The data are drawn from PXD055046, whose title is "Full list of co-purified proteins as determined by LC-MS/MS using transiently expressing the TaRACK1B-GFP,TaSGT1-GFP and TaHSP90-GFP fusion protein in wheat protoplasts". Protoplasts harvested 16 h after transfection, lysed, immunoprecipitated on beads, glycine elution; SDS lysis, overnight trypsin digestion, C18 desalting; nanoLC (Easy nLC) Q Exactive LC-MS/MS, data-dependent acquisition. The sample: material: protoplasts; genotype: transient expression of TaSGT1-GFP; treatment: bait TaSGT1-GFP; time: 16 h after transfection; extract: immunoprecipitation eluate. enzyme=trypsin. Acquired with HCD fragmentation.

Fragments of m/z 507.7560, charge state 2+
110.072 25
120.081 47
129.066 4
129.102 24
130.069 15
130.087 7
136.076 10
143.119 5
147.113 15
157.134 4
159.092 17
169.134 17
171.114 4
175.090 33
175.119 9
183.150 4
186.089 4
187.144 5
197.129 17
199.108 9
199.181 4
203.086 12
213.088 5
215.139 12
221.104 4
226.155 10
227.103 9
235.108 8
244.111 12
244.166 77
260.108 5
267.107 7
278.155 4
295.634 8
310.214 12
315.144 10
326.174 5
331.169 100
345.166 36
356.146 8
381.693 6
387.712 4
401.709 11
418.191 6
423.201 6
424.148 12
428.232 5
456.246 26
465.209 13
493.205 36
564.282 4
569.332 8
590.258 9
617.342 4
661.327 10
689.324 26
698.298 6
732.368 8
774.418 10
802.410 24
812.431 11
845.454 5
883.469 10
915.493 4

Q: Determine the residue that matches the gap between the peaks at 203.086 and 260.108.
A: Between the peaks lies a gap of 57.022, matching glycine (G), for which the residue mass is 57.021.

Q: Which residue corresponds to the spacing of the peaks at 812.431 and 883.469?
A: That is a gap of 71.038, so it matches alanine (A) (residue mass 71.037).

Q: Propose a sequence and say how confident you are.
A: MAGWLPDPK - 99%

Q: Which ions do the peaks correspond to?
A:
ion	m/z
y1	147.11
y2	244.17
y4	456.25
y5	569.33
y7	812.43
y8	883.47
b2	203.09
b3	260.11
y1-18	129.10
y1-17	130.09
y2-18	226.16
a2	175.09
AGW internal	315.14
LPD internal	326.17
AGWL internal	428.23
imm W	159.09

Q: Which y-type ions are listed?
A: y1, y2, y4, y5, y7 and y8.

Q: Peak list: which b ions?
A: b2 and b3.

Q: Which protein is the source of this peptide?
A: arginine--tRNA ligase (CFC21_010788, A0A9R1IUZ8), residues 431 to 439 (shared; other genes: 4).